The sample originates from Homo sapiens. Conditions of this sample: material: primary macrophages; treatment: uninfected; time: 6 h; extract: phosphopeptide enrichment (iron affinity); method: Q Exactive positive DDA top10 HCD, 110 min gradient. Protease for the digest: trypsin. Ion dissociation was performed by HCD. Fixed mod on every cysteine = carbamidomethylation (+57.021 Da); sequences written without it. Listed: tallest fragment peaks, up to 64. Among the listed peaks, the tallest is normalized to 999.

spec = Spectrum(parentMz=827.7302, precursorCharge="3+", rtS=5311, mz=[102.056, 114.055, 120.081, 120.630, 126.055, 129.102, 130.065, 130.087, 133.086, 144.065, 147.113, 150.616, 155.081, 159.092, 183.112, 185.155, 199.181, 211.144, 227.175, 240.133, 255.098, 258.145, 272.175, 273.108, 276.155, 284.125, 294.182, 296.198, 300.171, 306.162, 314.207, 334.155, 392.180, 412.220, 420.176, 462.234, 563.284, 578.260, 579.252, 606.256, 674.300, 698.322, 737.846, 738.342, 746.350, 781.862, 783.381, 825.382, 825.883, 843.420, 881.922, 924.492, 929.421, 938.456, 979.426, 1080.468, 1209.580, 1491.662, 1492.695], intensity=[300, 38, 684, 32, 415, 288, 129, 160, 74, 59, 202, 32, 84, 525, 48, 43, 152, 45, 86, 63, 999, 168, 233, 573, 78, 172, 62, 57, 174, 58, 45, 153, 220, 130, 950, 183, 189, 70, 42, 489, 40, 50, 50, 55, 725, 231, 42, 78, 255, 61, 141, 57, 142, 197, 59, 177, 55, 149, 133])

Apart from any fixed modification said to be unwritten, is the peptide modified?
Yes, the peptide is modified: acetylation on the N-terminus.

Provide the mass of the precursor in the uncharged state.
Take the m/z, subtract 1.00728, multiply what remains by 3, and you get 2480.169 Da.

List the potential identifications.
(+42.01)-TEFWLISAPGEKTCQQTWEK (0.99)

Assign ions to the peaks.
y1 +K 147.113, y2 +E 276.155, y3 +W 462.234, y4 +T 563.284, y7 +CQQ 979.426, y8 +T 1080.468, y12++ 746.350, y13++ +A 781.862, y14++ +S 825.382, y15++ +I 881.922, y16++ +L 938.456, b1 +(+42.01)-T 144.065, b2 +E 273.108, b3 +F 420.176, b4 +W 606.256, y1-H2O 129.102, y1-NH3 130.087, y2-H2O 258.145, y2-NH3++ 130.065, b2-H2O 255.098, a3 392.180, a4 578.260, int PG 155.081, int LI-CO 199.181, int LI 227.175, int WL-CO 272.175, int PGE 284.125, int LIS-H2O 296.198, int WL 300.171, int FW-CO 306.162, int LIS 314.207, int FW 334.155, int PGEK 412.220, immonium E 102.056, immonium F 120.081, immonium W 159.092

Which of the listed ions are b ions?
b1, b2, b3 and b4.

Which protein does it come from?
V-type proton ATPase subunit C 1 (ATP6V1C1, P21283), residues 2 to 21.

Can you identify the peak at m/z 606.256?
You are looking at b4 at m/z 606.256, which corresponds to the first 4 residues (TEFW), charge 1+.